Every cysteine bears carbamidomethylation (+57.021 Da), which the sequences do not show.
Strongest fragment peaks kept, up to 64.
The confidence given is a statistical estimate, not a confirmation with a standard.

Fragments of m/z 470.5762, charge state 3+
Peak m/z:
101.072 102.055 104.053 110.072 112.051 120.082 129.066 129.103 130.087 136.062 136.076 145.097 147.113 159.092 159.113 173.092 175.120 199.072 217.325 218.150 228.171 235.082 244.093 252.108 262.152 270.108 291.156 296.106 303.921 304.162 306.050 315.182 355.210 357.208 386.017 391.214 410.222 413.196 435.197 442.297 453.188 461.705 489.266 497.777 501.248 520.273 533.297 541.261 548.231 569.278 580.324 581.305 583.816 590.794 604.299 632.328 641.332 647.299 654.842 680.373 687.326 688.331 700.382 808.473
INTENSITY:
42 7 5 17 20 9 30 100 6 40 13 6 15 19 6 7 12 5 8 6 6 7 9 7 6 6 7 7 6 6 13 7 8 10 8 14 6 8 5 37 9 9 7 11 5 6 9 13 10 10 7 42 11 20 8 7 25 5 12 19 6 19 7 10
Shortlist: {"GADTAWKVPEHAK": "secure"}
Monoisotopic mass: 1408.7099 Da | Precursor mass error: -2.2 ppm | Cleavages seen: 10 of 12 | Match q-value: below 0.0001 | Source protein: Large ribosomal subunit protein mL62 (Mrpl58, Q8R035) | Residues: 54-66 | Residues the ladder does not order: G1-A2, P9-E10
Annotation: 101.07 is a2, 102.06 is Imm-E, 110.07 is Imm-H, 129.07 is b2, 129.10 is y1-H2O, 130.09 is y1-NH3, 147.11 is y1, 159.09 is Imm-W, 218.15 is y2, 244.09 is b3, 291.16 is y5²⁺, 355.21 is y3, 435.20 is int PEHA, 489.27 is y8-NH3²⁺, 497.78 is y8²⁺, 533.30 is y9²⁺, 581.31 is y5, 583.82 is y10²⁺, 632.33 is y11-H2O²⁺, 641.33 is y11²⁺, 680.37 is y6, 808.47 is y7

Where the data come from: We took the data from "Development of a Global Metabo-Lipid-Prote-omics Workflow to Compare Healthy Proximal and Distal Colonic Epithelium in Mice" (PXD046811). The sample originates from Mus musculus. The sample: genotype: wild type; health: healthy. The proteins had been digested by trypsin. The measurements used Q Exactive HF-X as the mass spectrometer and HCD for fragmentation.